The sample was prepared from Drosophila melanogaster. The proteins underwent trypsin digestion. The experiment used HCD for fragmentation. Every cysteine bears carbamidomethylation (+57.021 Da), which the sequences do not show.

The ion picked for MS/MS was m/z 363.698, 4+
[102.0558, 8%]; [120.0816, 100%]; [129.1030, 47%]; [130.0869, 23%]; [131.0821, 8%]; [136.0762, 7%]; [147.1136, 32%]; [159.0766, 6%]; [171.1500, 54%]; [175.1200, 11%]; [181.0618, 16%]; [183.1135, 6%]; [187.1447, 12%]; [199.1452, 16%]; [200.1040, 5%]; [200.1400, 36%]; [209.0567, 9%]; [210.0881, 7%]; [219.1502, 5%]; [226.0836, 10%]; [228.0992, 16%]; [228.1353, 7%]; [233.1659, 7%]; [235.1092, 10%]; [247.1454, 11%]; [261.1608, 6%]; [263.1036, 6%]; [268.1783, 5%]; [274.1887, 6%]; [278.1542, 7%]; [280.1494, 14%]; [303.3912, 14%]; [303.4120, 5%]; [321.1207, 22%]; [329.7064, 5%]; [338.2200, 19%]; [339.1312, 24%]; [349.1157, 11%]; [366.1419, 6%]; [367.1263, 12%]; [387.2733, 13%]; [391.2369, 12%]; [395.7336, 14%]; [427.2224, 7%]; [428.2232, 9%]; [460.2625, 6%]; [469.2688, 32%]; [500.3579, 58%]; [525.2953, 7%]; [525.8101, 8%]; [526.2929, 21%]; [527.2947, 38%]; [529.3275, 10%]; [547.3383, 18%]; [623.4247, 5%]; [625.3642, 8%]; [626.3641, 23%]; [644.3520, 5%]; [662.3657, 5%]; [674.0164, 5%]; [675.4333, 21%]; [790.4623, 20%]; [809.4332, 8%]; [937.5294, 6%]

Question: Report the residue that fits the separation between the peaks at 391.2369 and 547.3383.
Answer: The residue matching the gap of 156.1014 is arginine (R), residue mass 156.1011.

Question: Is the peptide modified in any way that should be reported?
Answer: No.

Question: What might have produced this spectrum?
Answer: ENGTIFDKRPFK
Match confidence: near certain, 99%

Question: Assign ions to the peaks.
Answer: 102.0558 -> a1, 120.0816 -> immonium F, 129.1030 -> y1-H2O, 130.0869 -> y1-NH3, 147.1136 -> y1, 226.0836 -> b2-H2O, 329.7064 -> y5-NH3++, 338.2200 -> y5++, 391.2369 -> y3, 395.7336 -> y6++, 460.2625 -> y7-H2O++, 469.2688 -> y7++, 525.8101 -> y8++, 529.3275 -> y4-H2O, 547.3383 -> y4, 675.4333 -> y5, 790.4623 -> y6, 937.5294 -> y7

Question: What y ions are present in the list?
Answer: y1, y3, y4, y5, y6, y7 and y8.